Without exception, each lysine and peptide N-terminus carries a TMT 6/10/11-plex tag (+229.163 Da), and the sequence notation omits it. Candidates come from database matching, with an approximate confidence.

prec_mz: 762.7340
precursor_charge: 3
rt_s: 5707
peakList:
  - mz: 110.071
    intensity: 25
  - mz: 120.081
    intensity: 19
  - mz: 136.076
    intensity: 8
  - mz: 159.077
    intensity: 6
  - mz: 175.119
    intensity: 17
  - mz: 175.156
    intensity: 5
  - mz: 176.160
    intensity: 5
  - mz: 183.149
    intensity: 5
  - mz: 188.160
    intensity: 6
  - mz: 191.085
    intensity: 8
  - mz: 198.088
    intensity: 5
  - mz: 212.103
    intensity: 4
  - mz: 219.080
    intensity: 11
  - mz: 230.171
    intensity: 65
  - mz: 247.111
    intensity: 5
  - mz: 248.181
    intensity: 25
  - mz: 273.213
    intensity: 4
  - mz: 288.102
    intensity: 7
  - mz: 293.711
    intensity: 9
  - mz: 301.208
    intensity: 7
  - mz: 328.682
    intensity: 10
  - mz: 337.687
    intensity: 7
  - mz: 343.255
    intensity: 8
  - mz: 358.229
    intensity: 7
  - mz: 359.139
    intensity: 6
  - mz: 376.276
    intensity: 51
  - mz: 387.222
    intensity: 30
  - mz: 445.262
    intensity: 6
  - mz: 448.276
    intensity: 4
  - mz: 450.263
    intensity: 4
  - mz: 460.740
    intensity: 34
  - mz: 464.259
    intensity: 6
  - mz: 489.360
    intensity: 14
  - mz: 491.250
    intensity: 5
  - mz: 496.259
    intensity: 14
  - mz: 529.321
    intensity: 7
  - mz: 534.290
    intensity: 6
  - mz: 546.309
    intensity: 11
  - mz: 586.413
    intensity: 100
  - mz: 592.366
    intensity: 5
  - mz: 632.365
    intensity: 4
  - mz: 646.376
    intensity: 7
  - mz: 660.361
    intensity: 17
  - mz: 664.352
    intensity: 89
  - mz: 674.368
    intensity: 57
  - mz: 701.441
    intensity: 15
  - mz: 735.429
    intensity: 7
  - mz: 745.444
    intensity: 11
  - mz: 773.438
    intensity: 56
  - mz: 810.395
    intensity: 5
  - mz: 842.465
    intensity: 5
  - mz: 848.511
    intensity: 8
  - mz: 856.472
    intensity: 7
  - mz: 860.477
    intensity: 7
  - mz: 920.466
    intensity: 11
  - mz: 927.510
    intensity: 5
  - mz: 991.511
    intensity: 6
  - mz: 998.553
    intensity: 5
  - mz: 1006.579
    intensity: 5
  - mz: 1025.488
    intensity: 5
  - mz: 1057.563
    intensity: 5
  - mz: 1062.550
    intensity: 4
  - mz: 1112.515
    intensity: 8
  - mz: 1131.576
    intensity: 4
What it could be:
1) QSTQVM(+15.99)AASMSAFDPLK: 0.99
Mods: oxidation on M6 | Calculated monoisotopic mass: 2285.1801 Da | Precursor error: +0.0 ppm | Explained intensity: 55% | Cleavages seen: 14 of 16 | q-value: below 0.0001 | Protein match: Protein TFG (TFG, Q92734) | Protein positions: 156-172 | Organism: Homo sapiens
Annotated peaks: 120.08 is imm F, 159.08 is int(AS), 191.09 is int(M(+15.99)A-CO), 219.08 is int(M(+15.99)A), 230.17 is intact tag, 247.11 is int(VM(+15.99)), 293.71 is y3++, 358.23 is b1+, 376.28 is y1+, 445.26 is b2+, 489.36 is y2+, 546.31 is b3+, 586.41 is y3+, 646.38 is a4+, 674.37 is b4+, 701.44 is y4+, 745.44 is a5+, 773.44 is b5+, 848.51 is y5+, 856.47 is b6-CH4SO+, 920.47 is b6+, 927.51 is b7-CH4SO+, 991.51 is b7+, 998.55 is b8-CH4SO+, 1006.58 is y7+, 1062.55 is b8+, 1131.58 is b9-H2O+

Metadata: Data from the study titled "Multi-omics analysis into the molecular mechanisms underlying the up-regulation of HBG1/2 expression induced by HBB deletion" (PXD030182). Organism(s): Homo sapiens. The study asks how homozygous knockout of HBB in the human erythroid progenitor cell line HUDEP2 leads to up-regulation of HBG1/2 (fetal globin). Wild-type and HBB-knockout cells (three biological replicates each) were compared by ATAC-seq, RNA-seq, TMT-labelled proteomics and TiO2-enriched phosphoproteomics. Conditions of this sample: strain: HUDEP2; material: cells; mixed conditions: wild type and HBB knockout. Proteins were subjected to digestion with trypsin. Spectra were acquired by HCD fragmentation; the instrument was LTQ Orbitrap.